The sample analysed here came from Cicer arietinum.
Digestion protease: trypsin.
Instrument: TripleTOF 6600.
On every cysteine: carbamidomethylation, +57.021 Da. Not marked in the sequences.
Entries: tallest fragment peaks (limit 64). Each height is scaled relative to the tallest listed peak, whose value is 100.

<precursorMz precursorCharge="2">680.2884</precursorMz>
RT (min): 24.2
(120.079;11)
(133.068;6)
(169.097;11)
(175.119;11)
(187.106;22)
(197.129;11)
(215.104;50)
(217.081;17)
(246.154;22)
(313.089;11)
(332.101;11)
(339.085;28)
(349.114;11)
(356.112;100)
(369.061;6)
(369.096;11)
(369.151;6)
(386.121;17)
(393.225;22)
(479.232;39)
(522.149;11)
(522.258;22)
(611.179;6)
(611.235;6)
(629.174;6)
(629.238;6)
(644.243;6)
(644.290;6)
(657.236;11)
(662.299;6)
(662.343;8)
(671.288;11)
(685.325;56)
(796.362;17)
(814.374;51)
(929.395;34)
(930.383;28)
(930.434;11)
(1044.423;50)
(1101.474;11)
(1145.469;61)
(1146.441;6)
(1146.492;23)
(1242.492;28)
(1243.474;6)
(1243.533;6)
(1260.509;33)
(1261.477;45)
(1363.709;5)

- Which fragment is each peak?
  y9 1145.469, y5 685.325, y6 814.374, b2 215.104, y8 1044.423, y7 929.395, y10 1260.509, y10-H2O 1242.492, y3 393.225, a2 187.106, y2 246.154, y4 522.258, internal DT 217.081, y6-H2O 796.362, immonium F 120.079, y1 175.119, b6-H2O 657.236, parent-H2O++ 671.288, y10-NH3 1243.474

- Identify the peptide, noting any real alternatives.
  VDTDDEYEFAR
How sure: high